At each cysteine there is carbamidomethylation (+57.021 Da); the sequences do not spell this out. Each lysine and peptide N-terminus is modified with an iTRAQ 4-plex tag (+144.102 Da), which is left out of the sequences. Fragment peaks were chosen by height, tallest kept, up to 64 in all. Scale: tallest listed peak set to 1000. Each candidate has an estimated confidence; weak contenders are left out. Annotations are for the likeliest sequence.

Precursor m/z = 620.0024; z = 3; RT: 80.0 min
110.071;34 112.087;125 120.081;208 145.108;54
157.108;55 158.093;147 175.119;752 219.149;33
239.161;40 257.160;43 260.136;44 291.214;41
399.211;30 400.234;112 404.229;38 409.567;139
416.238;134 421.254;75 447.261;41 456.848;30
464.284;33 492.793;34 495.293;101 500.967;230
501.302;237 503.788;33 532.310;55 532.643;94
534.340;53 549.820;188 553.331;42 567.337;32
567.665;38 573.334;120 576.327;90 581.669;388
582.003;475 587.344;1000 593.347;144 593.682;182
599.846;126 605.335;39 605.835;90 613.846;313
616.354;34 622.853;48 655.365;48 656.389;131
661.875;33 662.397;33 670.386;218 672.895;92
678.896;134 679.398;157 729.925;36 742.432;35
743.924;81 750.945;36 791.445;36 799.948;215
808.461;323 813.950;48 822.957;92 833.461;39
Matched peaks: 175.119 (y1) | 421.254 (y3) | 534.340 (y4) | 662.397 (y5) | 833.461 (y7) | 553.331 (y8++) | 260.136 (b1) | 416.238 (b2) | 157.108 (y1-H2O) | 158.093 (y1-NH3) | 257.160 (y2-NH3) | 404.229 (y3-NH3) | 616.354 (y10-H3PO4++) | 672.895 (y11-H3PO4++) | 750.945 (y12-H3PO4++) | 399.211 (b2-NH3) | 655.365 (b5-H3PO4) | 464.284 (b6-H3PO4++) | 492.793 (b7-H3PO4++) | 549.820 (b8-H3PO4++) | 613.846 (b9-H3PO4++) | 670.386 (b10-H3PO4++) | 743.924 (b11-H3PO4++) | 587.344 (p-H3PO4+++) | 112.087 (immonium R-NH3) | 120.081 (immonium F) | 145.108 (intact tag)
Putative IDs: {"DRLGS(+79.97)KGNQIFVR": 0.99}
Bonds covered: 8 of 12
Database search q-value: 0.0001
Protein: Myelin expression factor 2 (Myef2, Q8C854)
Location: 507-519
Taxon: Mus musculus
Observed mass: 1856.985 Da

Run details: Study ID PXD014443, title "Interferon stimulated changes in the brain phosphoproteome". The sample derives from Mus musculus. The study asks how type I interferon (IFN-α) changes protein phosphorylation in the brain. Primary mouse microglia and astrocytes were treated with IFN-α for 0, 5, 15 and 30 min, and cerebella of transgenic GIFN39 mice with brain-targeted IFN-α production were compared with wild-type mice. Conditions were multiplexed with isobaric labels, and peptides were split into phospho-enriched and non-phosphorylated populations with HILIC fractionation. Urea/thiourea lysis, reduction/alkylation, trypsin digestion, 4-plex iTRAQ labelling, phosphopeptide enrichment into single, multi and non-phosphorylated pools, offline HILIC fractionation (10 fractions), DDA on Q Exactive Plus. The sample: material: primary astrocytes; extract: singly phosphorylated peptides; fraction: 2. Proteolysis: trypsin.